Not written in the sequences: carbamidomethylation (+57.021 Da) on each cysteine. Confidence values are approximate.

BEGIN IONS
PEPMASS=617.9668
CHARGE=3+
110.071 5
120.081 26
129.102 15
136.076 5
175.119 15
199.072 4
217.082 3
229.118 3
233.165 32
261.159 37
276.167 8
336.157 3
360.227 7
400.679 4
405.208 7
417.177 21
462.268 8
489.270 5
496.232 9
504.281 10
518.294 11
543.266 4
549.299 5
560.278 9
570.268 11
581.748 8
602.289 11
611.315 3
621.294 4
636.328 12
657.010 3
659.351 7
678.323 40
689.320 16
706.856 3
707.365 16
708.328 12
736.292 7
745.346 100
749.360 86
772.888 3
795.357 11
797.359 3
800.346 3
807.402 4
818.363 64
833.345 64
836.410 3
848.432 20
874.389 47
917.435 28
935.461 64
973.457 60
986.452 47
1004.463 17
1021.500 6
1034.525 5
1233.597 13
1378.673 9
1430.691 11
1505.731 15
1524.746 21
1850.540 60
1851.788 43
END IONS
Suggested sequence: KGSSGNASEVSVACLTER [near certain, 99%]
Formula: C73H126N24O30S
Calculated mass: 1850.8792 Da
Bonds covered: 10 of 17
Protein: Cytospin-A (SPECC1L, Q69YQ0)
Residues: 382-399
Order not shown by the fragments: K1-A7, T16-E17
What each peak is:
175.119: y1
405.208: y3
518.294: y4
678.323: y5
749.360: y6
848.432: y7
935.461: y8
1034.525: y9
602.289: b7
689.320: b8
818.363: b9
917.435: b10
1004.463: b11
336.157: b8-H2O(2+)
800.346: b9-H2O
400.679: b9-H2O(2+)
986.452: b11-H2O
543.266: b12-H2O(2+)

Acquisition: The sample was obtained from Homo sapiens. The sample: strain: Jurkat T cells with Raji B cells; material: cell lysate; extract: Strep-Tactin affinity purification of PD-1 complexes. The digestion used trypsin. Measured on Orbitrap Fusion Lumos. These are deconvoluted peaks, so an ion of higher charge, the precursor included, can appear at its 1+ m/z.